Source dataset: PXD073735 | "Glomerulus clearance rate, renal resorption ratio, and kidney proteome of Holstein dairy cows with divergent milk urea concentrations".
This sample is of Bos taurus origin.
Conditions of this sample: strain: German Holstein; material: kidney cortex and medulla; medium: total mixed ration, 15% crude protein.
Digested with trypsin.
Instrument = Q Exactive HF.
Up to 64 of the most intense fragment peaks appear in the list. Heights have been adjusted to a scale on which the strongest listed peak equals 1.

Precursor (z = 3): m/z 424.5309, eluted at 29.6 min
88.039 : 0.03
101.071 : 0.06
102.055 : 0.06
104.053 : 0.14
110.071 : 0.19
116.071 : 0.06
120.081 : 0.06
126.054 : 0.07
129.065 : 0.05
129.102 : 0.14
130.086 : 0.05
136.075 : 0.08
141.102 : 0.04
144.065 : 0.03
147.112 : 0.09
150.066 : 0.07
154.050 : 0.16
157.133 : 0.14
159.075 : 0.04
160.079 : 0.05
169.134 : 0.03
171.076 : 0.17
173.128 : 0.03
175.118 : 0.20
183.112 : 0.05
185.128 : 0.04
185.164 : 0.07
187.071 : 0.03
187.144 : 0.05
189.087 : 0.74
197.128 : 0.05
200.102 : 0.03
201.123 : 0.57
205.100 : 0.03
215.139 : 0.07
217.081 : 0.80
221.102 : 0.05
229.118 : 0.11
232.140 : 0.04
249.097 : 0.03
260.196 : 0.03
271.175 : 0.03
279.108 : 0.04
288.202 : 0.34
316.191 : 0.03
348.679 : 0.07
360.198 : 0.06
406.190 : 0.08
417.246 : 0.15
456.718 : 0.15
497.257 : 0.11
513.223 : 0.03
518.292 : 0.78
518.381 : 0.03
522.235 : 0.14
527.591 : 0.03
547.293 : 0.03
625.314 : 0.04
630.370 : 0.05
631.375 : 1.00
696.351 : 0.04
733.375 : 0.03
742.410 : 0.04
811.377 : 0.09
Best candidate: DLMTDAQHQGR, probability 0.99
Molecular formula: C50H82N18O19S; Calculated mass: 1270.5724 Da; Mass error: -1.2 ppm; Explained intensity: 26%; From protein: Arylsulfatase A (ARSA, Q08DD1); Protein positions: 207-217; Taxon: Bos taurus; Neutral mass: 1270.571 Da; Order taken from the database: D1-L2
Assigned peaks: 88.04 = a1, 101.07 = immonium Q, 104.05 = immonium M, 110.07 = immonium H, 175.12 = y1, 201.12 = a2, 229.12 = b2, 232.14 = y2, 348.68 = y6++, 360.20 = y3, 406.19 = y7++, 456.72 = y8++, 497.26 = y4, 522.24 = y9++, 625.31 = y5, 696.35 = y6, 811.38 = y7